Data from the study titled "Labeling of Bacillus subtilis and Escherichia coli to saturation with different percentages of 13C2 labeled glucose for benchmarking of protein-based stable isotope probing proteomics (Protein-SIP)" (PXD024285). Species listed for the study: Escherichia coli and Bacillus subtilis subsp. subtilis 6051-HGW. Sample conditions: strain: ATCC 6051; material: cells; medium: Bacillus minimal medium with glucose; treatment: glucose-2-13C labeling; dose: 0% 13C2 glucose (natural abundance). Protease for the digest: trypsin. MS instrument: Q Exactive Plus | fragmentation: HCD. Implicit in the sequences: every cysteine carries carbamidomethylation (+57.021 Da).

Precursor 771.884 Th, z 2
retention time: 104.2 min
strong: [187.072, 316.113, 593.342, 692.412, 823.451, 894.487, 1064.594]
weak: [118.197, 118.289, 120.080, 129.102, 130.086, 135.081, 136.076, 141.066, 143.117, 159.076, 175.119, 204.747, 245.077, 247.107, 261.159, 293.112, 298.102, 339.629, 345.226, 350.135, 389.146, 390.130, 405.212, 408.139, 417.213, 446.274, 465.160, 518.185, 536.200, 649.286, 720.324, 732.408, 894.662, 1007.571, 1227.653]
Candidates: {"ADEYGIAMVFTGIR": "99%"}
Chemical formula: C69H107N17O21S; Calculated mass: 1541.7548 Da; Explained intensity: 89%; Cleavages seen: 11 of 13; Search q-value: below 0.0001; From protein: Bifunctional purine biosynthesis protein PurH (purH, P12048); Protein positions: 495-508; Measured neutral mass: 1541.753 Da; Stretches of unproven order: A1-D2, G12-I13
Matched peaks:
ion	m/z
y8	894.487
y10	1064.594
y7	823.451
b2	187.072
y6	692.412
y5	593.342
b3	316.113
y9	1007.571
y11	1227.653
imm(Y)	136.076
b5	536.200
y1	175.119
EY internal	293.112
imm(F)	120.080
y3	345.226
y4	446.274
EYG internal	350.135
a2	159.076
DEYG internal	465.160
b5-H2O	518.185
DE internal	245.077
b3-H2O	298.102
b6	649.286
b7	720.324
DEY-H2O internal	390.130
YGIA internal	405.212
DEY internal	408.139